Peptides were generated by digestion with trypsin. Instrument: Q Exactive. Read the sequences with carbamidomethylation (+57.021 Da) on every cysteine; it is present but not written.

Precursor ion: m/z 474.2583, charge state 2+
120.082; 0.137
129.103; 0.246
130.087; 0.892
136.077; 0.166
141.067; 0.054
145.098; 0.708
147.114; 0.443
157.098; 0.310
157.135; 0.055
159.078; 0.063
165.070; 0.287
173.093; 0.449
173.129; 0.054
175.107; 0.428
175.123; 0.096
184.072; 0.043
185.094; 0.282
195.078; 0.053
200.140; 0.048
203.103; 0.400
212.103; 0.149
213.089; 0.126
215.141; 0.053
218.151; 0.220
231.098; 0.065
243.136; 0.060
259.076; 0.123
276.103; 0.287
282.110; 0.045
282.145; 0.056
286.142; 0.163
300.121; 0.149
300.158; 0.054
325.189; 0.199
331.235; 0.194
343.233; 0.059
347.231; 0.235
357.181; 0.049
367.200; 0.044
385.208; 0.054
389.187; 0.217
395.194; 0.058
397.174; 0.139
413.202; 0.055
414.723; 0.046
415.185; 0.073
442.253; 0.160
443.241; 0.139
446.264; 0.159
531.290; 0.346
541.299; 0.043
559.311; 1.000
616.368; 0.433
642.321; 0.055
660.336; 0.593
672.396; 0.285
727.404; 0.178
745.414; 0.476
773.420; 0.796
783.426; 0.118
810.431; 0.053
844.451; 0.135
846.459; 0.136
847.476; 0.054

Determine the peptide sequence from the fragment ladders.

For precursor m/z 474.2583 and charge 2+: neutral mass 946.502 Da.

The y ladder begins at 19.018 (water plus a proton) and is read from the C-terminus:
y1 147.114: +128.096 = K
y2 218.151: +71.037 = A
y3 331.235: +113.084 = L/I
y4 446.264: +115.029 = D
y6 616.368: +170.104 = possibly A + V, or G + L/I (order not shown)
y7 745.414: +129.046 = E
y8 846.459: +101.045 = T
From the final y ion to the whole peptide (MH+): 101.05 = T

Sequence with mass gaps: TTE(170.104 Da)DLAK. Leu and Ile weigh the same, so both are written L.

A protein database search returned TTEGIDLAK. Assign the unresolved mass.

Gap 170.104 -> GI (170.106)
The whole peptide comes to 946.497 Da, against 946.502 measured.

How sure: 99%
Labelled peaks: 147.114 -> y1 | 218.151 -> y2 | 331.235 -> y3 | 446.264 -> y4 | 616.368 -> y6 | 745.414 -> y7 | 846.459 -> y8 | 203.103 -> b2 | 129.103 -> y1-H2O | 130.087 -> y1-NH3 | 200.140 -> y2-H2O | 727.404 -> y7-H2O | 414.723 -> y8-H2O^2+ | 185.094 -> b2-H2O | 175.107 -> a2 | 282.145 -> EGI-H2O internal | 286.142 -> GID internal | 300.158 -> EGI internal | 415.185 -> EGID internal